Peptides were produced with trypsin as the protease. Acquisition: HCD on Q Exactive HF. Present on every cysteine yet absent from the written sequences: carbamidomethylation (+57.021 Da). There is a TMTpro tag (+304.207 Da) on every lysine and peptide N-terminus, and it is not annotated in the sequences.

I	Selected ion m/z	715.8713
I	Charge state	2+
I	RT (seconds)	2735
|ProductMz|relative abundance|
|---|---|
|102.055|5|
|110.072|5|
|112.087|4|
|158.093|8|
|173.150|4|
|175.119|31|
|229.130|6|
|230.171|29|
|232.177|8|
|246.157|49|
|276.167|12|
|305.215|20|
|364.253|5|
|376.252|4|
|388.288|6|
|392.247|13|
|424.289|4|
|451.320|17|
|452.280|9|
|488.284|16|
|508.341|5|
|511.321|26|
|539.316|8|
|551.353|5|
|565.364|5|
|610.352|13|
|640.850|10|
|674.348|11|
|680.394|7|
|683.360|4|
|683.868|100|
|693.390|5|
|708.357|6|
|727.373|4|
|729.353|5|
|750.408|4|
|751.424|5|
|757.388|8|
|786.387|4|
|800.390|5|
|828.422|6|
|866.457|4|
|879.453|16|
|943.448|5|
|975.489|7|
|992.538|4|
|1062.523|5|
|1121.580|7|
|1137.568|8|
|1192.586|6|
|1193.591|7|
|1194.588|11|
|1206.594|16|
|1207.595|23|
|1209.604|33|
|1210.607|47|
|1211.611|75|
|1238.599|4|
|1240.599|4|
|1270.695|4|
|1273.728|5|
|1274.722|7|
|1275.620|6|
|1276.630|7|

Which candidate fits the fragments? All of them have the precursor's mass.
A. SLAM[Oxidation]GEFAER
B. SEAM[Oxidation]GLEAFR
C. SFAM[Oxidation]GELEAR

Choose C, SFAM[Oxidation]GELEAR. Count the b and y ions that match: 2 for A, 2 for B and 9 for C.

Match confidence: 0.99
Assigned peaks: imm(E) = 102.055, imm(R-NH3) = 112.087, y1-NH3 = 158.093, y1 = 175.119, y2-NH3 = 229.130, y2 = 246.157, intact tag = 305.215, a1 = 364.253, b1 = 392.247, y4 = 488.284, a2 = 511.321, b2 = 539.316, b3 = 610.352, y6 = 674.348, precursor-CH4SO++ = 683.868, b4-CH4SO = 693.390, b5-CH4SO = 750.408, b4 = 757.388, y8-CH4SO = 828.422, b6-CH4SO = 879.453, b6 = 943.448, y9-CH4SO = 975.489, b7-CH4SO = 992.538, b8-CH4SO = 1121.580, b9-H2O = 1238.599